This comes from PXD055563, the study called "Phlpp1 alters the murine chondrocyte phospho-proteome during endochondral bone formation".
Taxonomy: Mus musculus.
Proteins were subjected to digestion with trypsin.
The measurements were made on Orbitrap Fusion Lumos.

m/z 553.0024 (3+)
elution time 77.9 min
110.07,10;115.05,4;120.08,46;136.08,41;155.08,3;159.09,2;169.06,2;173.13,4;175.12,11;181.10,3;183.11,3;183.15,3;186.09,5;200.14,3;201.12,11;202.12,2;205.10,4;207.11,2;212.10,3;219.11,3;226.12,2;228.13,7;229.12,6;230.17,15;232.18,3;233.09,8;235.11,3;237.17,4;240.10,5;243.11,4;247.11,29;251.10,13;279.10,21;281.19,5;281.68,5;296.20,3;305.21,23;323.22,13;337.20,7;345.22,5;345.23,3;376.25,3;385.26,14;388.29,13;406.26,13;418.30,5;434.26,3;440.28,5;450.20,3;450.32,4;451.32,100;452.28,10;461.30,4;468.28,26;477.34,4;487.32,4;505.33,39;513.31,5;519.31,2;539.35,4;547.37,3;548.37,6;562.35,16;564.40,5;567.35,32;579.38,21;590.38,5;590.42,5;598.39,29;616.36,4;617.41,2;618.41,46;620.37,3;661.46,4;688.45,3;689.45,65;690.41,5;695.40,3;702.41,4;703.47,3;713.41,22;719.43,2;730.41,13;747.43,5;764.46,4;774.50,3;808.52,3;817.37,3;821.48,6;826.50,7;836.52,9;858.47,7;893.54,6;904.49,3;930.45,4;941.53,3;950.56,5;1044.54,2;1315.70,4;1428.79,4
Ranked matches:
1) [TMTpro]-TVIAFGGQQK[TMTpro] (confident)
Modifications: a TMTpro tag on the N-terminus and a TMTpro tag on K10
Elemental formula: C63[13C]14H127N15[15N]4O20
Theoretical neutral mass: 1655.9856 Da
Error: -0.1 ppm
Cleavages seen: 9 of 9
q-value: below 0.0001
Source protein: ATP-dependent translocase ABCB1 (Abcb1b, P06795)
Organism: Mus musculus
Peak assignments:
- 451.32: y(1)
- 579.38: y(2)
- 764.46: y(4)
- 821.48: y(5)
- 406.26: b(1)
- 505.33: b(2)
- 618.41: b(3)
- 689.45: b(4)
- 836.52: b(5)
- 893.54: b(6)
- 950.56: b(7)
- 562.35: y(2)-NH3
- 281.68: y(2)-NH3^2
- 690.41: y(3)-NH3
- 747.43: y(4)-NH3
- 487.32: b(2)-H2O
- 477.34: a(2)
- 590.42: a(3)
- 661.46: a(4)
- 808.52: a(5)
- 115.05: int GG
- 186.09: int GQ
- 205.10: int FG
- 219.11: int AF
- 243.11: int GGQ
- 120.08: imm. F
- 305.21: cleaved tag